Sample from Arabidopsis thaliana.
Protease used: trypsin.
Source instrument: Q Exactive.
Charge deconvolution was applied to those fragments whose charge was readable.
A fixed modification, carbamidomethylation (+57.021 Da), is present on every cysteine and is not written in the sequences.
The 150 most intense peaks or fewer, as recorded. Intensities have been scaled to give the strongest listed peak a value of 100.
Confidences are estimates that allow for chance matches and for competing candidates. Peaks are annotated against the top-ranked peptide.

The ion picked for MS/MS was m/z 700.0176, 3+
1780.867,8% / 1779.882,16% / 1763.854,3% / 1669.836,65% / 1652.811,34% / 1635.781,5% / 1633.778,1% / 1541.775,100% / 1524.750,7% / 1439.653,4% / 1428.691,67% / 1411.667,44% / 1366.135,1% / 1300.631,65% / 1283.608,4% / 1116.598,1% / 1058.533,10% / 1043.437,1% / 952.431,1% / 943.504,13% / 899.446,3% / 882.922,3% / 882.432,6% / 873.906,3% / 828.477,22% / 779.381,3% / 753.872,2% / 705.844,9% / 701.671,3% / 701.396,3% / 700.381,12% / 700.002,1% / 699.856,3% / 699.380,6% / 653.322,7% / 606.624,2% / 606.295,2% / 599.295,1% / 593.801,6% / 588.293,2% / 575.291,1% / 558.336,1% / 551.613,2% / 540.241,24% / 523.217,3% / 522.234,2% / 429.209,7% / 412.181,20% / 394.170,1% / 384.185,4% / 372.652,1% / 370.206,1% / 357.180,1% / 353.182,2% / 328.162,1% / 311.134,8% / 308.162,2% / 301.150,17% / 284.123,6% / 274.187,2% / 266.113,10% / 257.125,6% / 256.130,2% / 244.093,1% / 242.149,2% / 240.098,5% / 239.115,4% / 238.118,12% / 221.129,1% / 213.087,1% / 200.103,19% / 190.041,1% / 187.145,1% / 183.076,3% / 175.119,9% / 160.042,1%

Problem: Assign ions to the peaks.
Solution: y1 175.119; y2 274.187; y5 558.336; y7 828.477; y8 943.504; y9 1058.533; y10²⁺ 593.801; y11 1300.631; y12 1428.691; y13 1541.775; y14 1669.836; y15²⁺ 899.446; b3 301.150; b4 429.209; y11-NH3 1283.608; y12-NH3 1411.667; y12-H2O²⁺ 705.844; y13-NH3 1524.750; y14-NH3 1652.811; y15-H2O 1779.882; b2-NH3 213.087; b3-NH3 284.123; b4-NH3 412.181; b5-NH3 540.241; b6-NH3 653.322; int(AQ) 200.103; int(QL) 242.149; int(QD) 244.093; int(QQ) 257.125; int(AQQ) 328.162; int(QQL) 370.206

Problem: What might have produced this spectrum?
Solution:
#1 QTAQQLQNQDDNRGNIVR - 99%

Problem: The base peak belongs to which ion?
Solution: The peak at m/z 1541.775 is assigned to y13, which represents the last 13 residues (LQNQDDNRGNIVR), charge 1+.